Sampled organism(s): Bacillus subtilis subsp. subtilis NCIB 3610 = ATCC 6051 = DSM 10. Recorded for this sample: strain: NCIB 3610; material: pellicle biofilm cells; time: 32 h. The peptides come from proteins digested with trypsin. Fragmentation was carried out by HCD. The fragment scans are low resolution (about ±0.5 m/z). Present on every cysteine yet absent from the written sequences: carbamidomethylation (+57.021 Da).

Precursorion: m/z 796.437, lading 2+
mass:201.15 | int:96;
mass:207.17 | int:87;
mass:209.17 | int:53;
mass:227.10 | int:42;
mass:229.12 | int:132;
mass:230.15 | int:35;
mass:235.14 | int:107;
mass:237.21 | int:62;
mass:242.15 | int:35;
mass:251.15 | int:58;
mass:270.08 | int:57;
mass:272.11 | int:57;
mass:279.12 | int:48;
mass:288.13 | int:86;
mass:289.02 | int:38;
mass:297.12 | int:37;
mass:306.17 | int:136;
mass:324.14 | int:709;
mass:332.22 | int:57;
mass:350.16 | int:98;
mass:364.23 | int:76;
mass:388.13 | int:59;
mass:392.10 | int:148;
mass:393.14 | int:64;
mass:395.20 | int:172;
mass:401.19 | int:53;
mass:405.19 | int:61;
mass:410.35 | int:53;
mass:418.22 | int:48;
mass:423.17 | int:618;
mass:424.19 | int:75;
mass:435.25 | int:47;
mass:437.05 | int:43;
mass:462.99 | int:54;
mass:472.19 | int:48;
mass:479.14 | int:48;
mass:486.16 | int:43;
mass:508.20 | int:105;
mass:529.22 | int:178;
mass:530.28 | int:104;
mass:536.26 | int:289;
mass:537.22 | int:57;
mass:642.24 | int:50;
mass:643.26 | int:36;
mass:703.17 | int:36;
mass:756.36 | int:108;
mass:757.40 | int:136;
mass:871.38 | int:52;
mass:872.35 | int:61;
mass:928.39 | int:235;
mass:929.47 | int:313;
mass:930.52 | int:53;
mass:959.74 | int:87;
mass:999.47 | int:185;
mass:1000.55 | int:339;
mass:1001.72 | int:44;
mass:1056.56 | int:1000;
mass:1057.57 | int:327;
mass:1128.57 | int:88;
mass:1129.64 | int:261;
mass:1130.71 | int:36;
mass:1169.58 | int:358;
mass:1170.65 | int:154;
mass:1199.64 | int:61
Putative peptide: GEHVLPGAALLEMVR (99%)
PTMs: none | Intensity explained: 48% | Backbone bonds with an ion: 3 of 14 | Source protein: Polyketide synthase PksL (pksL, Q05470) | Protein's organism: Bacillus subtilis | Precursor neutral mass: 1590.859 Da
Assignments:
m/z 1056.56: y10
m/z 324.14: b3
m/z 423.17: b4
m/z 1169.58: y11
m/z 1057.57: y10 iso1
m/z 536.26: b5
m/z 395.20: a4
m/z 1170.65: y11 iso1
m/z 306.17: b3-H2O
m/z 508.20: a5
m/z 424.19: b4 iso1
m/z 388.13: y3-NH3
m/z 537.22: b5 iso1